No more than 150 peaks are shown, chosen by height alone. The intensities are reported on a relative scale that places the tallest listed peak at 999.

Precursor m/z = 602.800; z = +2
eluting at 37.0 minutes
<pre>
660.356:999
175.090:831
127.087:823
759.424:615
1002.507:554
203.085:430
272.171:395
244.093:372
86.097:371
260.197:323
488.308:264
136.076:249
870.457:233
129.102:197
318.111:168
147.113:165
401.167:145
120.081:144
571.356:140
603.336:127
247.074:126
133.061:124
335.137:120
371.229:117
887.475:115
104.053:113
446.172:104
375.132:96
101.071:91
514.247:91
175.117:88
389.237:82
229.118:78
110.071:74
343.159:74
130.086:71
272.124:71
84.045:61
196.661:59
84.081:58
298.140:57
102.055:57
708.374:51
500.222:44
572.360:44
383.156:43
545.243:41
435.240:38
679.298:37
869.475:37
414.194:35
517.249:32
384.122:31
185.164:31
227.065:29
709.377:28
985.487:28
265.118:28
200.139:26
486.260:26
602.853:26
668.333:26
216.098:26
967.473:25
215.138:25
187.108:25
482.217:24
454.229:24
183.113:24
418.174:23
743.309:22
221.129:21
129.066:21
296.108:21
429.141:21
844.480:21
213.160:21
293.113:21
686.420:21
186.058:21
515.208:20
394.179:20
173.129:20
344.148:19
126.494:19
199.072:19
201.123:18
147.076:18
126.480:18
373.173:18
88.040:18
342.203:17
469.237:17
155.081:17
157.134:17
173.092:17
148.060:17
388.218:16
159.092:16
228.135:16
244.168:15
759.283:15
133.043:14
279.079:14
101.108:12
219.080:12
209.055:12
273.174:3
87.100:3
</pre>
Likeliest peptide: AMDQVGDVELK, probability 99%
Mods: none | Formula: C50H85N13O19S | Calculated mass: 1203.5805 Da | Bonds covered: 8 of 10 | Peptide ends: one end was not made by the enzyme
Fragment assignments:
- immonium E-H2O, 84.045
- immonium K-NH3, 84.081
- immonium L/I, 86.097
- immonium L/I isotope, 87.100
- immonium D, 88.040
- immonium Q, 101.071
- immonium K, 101.108
- immonium E, 102.055
- immonium M, 104.053
- y(1)-H2O, 129.102
- y(1)-NH3, 130.086
- y(1), 147.113
- a(2), 175.090
- internal QV-CO, 200.139
- internal VE-CO, 201.123
- b(2), 203.085
- internal DQ-CO, 216.098
- internal MD-CO, 219.080
- internal QV, 228.135
- internal VE, 229.118
- internal DQ, 244.093
- internal MD, 247.074
- y(2), 260.197
- internal VGD, 272.124
- b(3), 318.111
- internal VEL, 342.203
- internal DQV, 343.159
- y(3)-H2O, 371.229
- internal MDQ, 375.132
- y(3), 389.237
- internal GDVE, 401.167
- a(4), 418.174
- b(4)-NH3, 429.141
- y(8)-H2O++, 435.240
- b(4), 446.172
- y(4), 488.308
- b(5), 545.243
- y(6), 660.356
- y(7), 759.424
- y(8)-H2O, 869.475
- y(8)-NH3, 870.457
- y(8), 887.475
- y(9)-NH3, 985.487
- y(9), 1002.507

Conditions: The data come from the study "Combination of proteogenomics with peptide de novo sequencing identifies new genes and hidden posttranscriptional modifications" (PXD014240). Material from Sordaria macrospora was analysed. Cleavage enzyme: trypsin.